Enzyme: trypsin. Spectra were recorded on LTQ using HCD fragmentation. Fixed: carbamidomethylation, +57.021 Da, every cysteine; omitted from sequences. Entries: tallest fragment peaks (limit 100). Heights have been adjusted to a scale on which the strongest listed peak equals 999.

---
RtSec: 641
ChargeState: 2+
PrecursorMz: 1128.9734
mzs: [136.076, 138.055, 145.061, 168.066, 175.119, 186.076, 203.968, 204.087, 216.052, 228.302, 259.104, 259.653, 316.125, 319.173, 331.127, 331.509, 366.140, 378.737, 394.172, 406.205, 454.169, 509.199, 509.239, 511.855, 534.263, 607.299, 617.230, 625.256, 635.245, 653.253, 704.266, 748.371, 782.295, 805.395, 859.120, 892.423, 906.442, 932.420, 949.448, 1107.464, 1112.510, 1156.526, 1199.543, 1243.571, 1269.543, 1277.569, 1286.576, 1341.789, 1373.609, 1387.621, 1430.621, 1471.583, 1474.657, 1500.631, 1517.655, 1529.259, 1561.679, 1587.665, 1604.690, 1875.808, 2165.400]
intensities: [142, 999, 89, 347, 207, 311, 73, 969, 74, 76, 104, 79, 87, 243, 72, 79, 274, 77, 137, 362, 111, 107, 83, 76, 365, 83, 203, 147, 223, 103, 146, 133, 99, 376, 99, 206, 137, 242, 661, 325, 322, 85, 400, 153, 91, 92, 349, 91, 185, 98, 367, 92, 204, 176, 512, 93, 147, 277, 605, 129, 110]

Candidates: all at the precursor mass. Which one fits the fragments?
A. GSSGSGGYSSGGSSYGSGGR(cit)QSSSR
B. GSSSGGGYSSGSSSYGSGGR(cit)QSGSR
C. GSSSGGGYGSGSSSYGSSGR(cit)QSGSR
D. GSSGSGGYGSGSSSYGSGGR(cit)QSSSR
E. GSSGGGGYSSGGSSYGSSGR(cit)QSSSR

B, that is, GSSSGGGYSSGSSSYGSGGR(cit)QSGSR. Ion types: b and y; matched: 7 for A, 17 for B, 8 for C, 4 for D and 2 for E.

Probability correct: 90%
Peak annotations:
imm Y	136.076
b2	145.061
y1	175.119
SGGG internal	259.104
y3	319.173
y4	406.205
y5	534.263
a8	625.256
b8-18	635.245
b8	653.253
y7	748.371
y8	805.395
y9	892.423
y10-17	932.420
y10	949.448
y11	1112.510
y12	1199.543
y13-17	1269.543
y13	1286.576
y14	1373.609
y15	1430.621
y16-17	1500.631
y16	1517.655
y17-17	1587.665
y17	1604.690